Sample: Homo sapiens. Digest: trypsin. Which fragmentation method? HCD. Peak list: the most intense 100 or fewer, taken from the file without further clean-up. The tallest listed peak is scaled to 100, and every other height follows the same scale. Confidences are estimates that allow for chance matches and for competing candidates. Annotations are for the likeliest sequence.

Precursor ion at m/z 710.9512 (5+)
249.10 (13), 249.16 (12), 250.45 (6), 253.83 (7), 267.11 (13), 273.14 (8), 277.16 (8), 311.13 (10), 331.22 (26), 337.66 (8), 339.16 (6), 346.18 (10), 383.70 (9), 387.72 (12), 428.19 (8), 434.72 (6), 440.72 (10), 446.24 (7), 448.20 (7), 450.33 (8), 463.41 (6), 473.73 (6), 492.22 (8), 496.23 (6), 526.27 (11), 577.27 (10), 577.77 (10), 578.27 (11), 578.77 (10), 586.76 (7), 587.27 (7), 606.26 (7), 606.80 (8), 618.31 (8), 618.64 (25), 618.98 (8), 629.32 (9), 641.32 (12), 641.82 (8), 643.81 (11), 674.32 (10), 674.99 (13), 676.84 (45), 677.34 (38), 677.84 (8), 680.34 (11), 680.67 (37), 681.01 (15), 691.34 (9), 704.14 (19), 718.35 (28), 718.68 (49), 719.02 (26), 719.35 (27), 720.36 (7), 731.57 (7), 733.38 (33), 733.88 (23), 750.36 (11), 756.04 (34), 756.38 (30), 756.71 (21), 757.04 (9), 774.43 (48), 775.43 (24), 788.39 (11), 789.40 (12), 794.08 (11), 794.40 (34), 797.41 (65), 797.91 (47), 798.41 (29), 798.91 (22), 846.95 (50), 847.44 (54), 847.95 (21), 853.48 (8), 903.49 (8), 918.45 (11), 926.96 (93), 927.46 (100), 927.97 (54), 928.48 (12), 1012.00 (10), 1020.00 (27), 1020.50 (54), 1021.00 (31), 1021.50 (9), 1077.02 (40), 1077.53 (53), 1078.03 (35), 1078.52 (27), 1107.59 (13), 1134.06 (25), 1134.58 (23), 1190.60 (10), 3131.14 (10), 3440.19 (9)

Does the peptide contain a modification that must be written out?
Reportable modification: yes; carbamidomethylation on C15.

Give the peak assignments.
331.22 -> y2 +RR, 446.24 -> y3 +D, 577.27 -> y9++, 641.32 -> y10++ +K, 676.84 -> y11++ +A, 733.38 -> y12++ +I, 797.41 -> y13++ +Q, 846.95 -> y14++ +V, 926.96 -> y15++ +C[Carbamidomethyl], 618.31 -> y15+++, 1020.00 -> y16++ +W, 680.34 -> y16+++, 1077.02 -> y17++ +N, 718.35 -> y17+++, 756.04 -> y18+++ +L, 267.11 -> b2 +EH, 788.39 -> y13-H2O++, 918.45 -> y15-NH3++, 249.10 -> b2-H2O, 492.22 -> b4-H2O, 606.26 -> b5-H2O, 496.23 -> b9-H2O++, 577.77 -> b10-H2O++, 691.34 -> b12-NH3++, 1190.60 -> b20-H2O++, 249.16 -> YL-CO internal, 277.16 -> YL internal, 578.27 -> b10-H2O++ isotope, 641.82 -> y10++ isotope, 677.34 -> y11++ isotope, 677.84 -> y11++ 2nd isotope, 718.68 -> y17+++ isotope, 719.02 -> y17+++ 2nd isotope, 719.35 -> y17+++ 3rd isotope, 756.38 -> y18+++ isotope, 756.71 -> y18+++ 2nd isotope, 757.04 -> y18+++ 3rd isotope, 797.91 -> y13++ isotope, 798.41 -> y13++ 2nd isotope, 798.91 -> y13++ 3rd isotope, 847.44 -> y14++ isotope, 927.46 -> y15++ isotope, 927.97 -> y15++ 2nd isotope, 1020.50 -> y16++ isotope, 1021.00 -> y16++ 2nd isotope, 1021.50 -> y16++ 3rd isotope

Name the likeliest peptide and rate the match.
EHKDNIGSQYLLNWC[Carbamidomethyl]VQIAKGMNYLEDRR, 0.99

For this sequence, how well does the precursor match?
Compared with the calculated m/z (710.9522), the error amounts to -1.4 ppm.